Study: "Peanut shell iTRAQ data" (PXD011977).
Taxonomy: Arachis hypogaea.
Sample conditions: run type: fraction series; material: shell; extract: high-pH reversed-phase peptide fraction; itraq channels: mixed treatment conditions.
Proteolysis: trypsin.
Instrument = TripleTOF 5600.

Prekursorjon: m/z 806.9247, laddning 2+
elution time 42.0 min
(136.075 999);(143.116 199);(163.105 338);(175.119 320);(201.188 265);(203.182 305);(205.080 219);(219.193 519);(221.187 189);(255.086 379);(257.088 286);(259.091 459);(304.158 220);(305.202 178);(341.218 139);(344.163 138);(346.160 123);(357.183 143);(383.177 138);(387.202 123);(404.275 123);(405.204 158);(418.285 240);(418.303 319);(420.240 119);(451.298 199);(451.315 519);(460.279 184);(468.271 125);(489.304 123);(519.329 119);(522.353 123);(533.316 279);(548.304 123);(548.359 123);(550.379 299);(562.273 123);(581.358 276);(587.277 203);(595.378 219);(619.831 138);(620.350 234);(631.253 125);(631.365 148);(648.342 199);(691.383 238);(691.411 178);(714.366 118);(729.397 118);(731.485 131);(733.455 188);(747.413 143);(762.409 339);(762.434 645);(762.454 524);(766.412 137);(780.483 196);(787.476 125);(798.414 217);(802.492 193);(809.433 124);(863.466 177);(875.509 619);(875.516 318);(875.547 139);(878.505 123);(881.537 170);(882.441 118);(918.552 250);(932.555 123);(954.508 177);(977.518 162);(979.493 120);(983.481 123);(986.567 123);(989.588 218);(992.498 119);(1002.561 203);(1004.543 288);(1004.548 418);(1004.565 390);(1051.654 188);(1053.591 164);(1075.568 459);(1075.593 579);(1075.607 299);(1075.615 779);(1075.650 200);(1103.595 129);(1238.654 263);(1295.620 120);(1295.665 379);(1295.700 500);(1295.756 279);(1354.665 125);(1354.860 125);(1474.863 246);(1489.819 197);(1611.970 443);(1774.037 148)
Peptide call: [iTRAQ8plex]-LTGDALEAYGIAD
Chance of being right: 99%
Mods: an iTRAQ 8-plex tag on the N-terminus; Calculated monoisotopic mass: 1611.8299 Da; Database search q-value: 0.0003; Organism: Arachis hypogaea; Precursor neutral mass: 1611.835 Da; Order not shown by the fragments: T2-D4, A12-D13
Peak annotations:
136.075: imm Y
205.080: y2
357.183: y4-H2O
418.303: b1
691.383: b4
762.434: b5
798.414: parent-NH3²⁺
875.516: b6
1004.565: b7
1075.593: b8
1238.654: b9
1295.665: b10